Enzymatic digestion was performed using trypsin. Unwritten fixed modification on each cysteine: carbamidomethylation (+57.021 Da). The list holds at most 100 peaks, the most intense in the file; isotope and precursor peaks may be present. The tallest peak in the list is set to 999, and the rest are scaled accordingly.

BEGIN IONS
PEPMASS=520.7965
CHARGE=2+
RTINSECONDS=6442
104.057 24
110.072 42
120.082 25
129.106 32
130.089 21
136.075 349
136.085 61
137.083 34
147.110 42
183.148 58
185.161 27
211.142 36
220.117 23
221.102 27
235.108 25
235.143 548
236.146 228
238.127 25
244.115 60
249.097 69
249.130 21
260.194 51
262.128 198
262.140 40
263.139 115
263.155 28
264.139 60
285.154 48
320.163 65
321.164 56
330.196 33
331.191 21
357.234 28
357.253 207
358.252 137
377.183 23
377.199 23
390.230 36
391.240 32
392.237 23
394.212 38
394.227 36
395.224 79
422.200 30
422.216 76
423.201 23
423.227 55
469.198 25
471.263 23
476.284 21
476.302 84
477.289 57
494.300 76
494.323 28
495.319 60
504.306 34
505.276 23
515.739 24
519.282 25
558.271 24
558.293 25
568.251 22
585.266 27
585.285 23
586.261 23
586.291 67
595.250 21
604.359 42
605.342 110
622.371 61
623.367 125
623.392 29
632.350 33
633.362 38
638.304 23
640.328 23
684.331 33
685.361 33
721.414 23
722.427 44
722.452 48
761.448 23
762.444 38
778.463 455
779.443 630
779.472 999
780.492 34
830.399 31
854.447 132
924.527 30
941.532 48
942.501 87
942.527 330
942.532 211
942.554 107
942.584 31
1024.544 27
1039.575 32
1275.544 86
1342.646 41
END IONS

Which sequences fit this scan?
VYGVQHPIK
Confidence in the match: near certain

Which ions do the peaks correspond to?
{"147.110": "y1 +K", "260.194": "y2 +I", "357.253": "y3 +P", "494.300": "y4 +H", "622.371": "y5 +Q", "778.463": "y7 +GV", "941.532": "y8 +Y", "471.263": "y8²⁺", "263.139": "b2 +VY", "320.163": "b3 +G", "130.089": "y1-NH3", "476.302": "y4-H2O", "477.289": "y4-NH3", "605.342": "y5-NH3", "235.143": "a2", "422.216": "int(GVQH)", "110.072": "immonium H", "136.075": "immonium Y"}

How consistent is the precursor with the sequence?
theoretical_mz=520.7980; error=-2.9 ppm.

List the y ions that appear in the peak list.
y1, y2, y3, y4, y5, y7 and y8.

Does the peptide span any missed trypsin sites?
The peptide contains none.

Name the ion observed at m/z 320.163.
The peak at m/z 320.163 is the ion b3, which here means the first 3 residues (VYG), charge 1+.